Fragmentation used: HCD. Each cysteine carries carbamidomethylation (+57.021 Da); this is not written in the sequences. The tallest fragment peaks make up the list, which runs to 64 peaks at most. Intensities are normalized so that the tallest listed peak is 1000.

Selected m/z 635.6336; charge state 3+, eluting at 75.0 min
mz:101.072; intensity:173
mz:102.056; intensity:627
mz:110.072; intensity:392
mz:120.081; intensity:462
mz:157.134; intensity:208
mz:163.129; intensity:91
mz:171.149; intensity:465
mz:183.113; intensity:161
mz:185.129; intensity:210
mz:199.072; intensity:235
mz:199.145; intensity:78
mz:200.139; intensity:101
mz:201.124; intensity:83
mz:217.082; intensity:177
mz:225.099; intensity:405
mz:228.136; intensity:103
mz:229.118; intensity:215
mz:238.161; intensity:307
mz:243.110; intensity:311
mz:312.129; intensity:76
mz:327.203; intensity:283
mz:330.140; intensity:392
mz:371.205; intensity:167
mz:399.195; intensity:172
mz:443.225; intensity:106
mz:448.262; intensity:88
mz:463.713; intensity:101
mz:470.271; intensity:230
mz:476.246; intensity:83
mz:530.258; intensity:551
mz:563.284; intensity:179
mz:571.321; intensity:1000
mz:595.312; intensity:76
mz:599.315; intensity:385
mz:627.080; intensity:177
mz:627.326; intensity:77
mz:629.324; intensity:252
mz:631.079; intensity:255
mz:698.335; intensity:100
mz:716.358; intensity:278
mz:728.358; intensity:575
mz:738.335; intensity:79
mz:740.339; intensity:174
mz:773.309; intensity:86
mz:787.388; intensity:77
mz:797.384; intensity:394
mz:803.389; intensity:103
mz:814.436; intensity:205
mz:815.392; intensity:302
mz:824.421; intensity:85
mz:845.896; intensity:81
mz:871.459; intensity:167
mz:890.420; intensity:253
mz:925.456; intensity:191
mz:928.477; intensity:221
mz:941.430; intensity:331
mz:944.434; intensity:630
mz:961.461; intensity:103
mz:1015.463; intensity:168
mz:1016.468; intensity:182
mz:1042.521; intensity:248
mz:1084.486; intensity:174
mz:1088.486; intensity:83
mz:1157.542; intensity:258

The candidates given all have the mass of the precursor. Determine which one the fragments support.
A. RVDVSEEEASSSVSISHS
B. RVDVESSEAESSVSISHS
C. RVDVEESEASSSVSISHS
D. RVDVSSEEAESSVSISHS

Best fit: C

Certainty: 0.99
Marked peaks:
Imm-E	102.06
Imm-H	110.07
b2-NH3^2+	120.08
int. SI-H2O	183.11
int. ES-H2O	199.07
int. SI	201.12
int. ES	217.08
y2-H2O	225.10
int. VE	229.12
y2	243.11
y3-H2O	312.13
y3	330.14
b3	371.21
b7-H2O^2+	399.20
y4	443.23
b8-H2O^2+	463.71
b4	470.27
y5	530.26
a5	571.32
b5	599.32
y6	629.32
y7	716.36
b6	728.36
b7-H2O	797.38
y8	803.39
b7	815.39
y9	890.42
b8	944.43
y10	961.46
b9	1015.46
b9 isotope	1016.47
b10-H2O	1084.49